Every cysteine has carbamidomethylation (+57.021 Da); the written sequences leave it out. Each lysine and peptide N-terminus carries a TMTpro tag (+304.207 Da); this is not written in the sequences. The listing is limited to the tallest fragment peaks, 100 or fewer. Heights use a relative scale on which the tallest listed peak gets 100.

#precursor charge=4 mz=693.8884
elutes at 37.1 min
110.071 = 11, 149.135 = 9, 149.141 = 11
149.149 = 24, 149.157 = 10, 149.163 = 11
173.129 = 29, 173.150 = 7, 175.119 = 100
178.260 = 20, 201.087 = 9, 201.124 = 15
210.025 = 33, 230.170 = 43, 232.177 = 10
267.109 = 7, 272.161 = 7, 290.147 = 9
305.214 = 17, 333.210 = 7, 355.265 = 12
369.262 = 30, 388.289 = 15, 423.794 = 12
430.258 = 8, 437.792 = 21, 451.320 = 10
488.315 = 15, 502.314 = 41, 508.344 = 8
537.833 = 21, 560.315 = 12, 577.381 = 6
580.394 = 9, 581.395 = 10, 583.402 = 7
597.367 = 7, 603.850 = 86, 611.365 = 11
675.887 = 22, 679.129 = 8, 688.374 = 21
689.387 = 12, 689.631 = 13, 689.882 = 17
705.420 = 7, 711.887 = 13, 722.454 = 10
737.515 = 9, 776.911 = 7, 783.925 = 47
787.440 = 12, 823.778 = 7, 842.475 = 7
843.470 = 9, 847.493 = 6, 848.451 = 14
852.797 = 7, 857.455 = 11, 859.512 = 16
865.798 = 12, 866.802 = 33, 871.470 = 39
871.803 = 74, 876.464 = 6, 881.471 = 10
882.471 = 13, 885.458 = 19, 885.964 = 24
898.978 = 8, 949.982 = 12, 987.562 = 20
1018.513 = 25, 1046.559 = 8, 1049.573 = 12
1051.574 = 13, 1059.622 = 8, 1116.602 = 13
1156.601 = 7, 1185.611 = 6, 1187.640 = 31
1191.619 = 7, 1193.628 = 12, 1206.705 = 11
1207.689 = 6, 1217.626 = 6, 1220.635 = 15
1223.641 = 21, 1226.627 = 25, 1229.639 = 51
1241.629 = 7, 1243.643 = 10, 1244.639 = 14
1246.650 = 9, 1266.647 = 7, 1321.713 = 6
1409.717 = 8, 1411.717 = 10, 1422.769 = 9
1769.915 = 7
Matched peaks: 110.071 = immonium H, 173.129 = internal TV-CO, 175.119 = y1, 201.087 = internal EA, 201.124 = internal TV, 267.109 = internal HE, 290.147 = y2, 305.214 = whole tag, 369.262 = b1 2+, 430.258 = y4 2+, 437.792 = b2 2+, 502.314 = b3 2+, 537.833 = b4 2+, 603.850 = y7 2+, 611.365 = b5 2+, 675.887 = b6 2+, 689.387 = precursor-H2O 4+, 689.631 = precursor-NH3 4+, 689.882 = precursor-NH3 4+ iso1, 705.420 = y3-NH3, 711.887 = y9 2+, 722.454 = y3, 737.515 = b1, 783.925 = b8 2+, 842.475 = y4-NH3, 848.451 = b9-H2O 2+, 857.455 = b9 2+, 859.512 = y4, 866.802 = b14 3+, 876.464 = y12-H2O 2+, 885.458 = y12 2+, 885.964 = y12 2+ iso1, 898.978 = b10-H2O 2+, 949.982 = y13 2+, 1018.513 = y14 2+, 1059.622 = y6, 1206.705 = y7, 1321.713 = y8, 1422.769 = y9, 1769.915 = y12
Best match: KHEAFETDFTVHKDR
Match confidence: 99%
Modifications: only the fixed ones; Chemical formula: C106[13C]21H197N27[15N]6O35; Precursor mass error: +2.5 ppm; Bond coverage: 13 of 14; Source protein: Spectrin alpha chain, non-erythrocytic 1 (Sptan1, P16546); Protein positions: 1911-1925; Organism: Mus musculus; Measured neutral mass: 2771.524 Da; Order not fixed by the main ion series: T10-V11

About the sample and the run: Species sampled: Mus musculus. The sample: material: heart. Protease used: trypsin. MS2 spectra: HCD, acquired on Orbitrap Fusion Lumos.